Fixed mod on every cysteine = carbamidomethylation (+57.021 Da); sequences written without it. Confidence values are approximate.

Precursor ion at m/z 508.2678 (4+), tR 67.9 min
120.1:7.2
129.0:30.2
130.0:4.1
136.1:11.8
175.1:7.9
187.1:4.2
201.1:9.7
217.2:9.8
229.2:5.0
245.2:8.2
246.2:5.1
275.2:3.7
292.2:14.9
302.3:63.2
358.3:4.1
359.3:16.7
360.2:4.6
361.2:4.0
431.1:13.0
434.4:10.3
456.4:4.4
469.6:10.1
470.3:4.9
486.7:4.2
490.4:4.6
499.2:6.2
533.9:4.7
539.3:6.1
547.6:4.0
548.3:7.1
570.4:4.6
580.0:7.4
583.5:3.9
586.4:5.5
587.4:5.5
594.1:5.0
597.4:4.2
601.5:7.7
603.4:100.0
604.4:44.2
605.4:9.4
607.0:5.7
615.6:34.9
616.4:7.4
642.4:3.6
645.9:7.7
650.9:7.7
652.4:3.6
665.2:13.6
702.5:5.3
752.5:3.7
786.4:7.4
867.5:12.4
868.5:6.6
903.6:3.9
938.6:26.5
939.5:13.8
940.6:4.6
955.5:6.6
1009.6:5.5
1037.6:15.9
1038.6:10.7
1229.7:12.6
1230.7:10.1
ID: YKPPTHDFGDAVVPFIAR - 0.99
Chemical formula: C96H140N24O25
Mass error: -0.0 ppm
Intensity explained: 53%
Bond coverage: 8 of 17
Protein match: Transmembrane protein (TGME49_308970, A0A125YT37)
Protein positions: 163-180
Protein's organism: Toxoplasma gondii
Order not fixed by the main ion series: Y1-K2, P3-T5, H6-D10, P14-F15, I16-A17
Peak labels: 120.1 = imm(F), 136.1 = imm(Y), 175.1 = y1, 229.2 = y2-NH3, 275.2 = b2-NH3, 292.2 = b2, 302.3 = y5++, 359.3 = y3, 360.2 = y3 isotope, 570.4 = b5-NH3, 580.0 = b10++, 586.4 = y5-NH3, 587.4 = b5, 603.4 = y5, 604.4 = y5 isotope, 615.6 = b11++, 665.2 = b12++, 702.5 = y6, 1229.7 = b11, 1230.7 = b11 isotope

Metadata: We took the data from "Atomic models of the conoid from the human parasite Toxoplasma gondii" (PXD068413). Sample: Toxoplasma gondii. enzyme=trypsin. Acquisition instrument: Orbitrap Eclipse. Expect fragment mass errors of up to 0.5 m/z.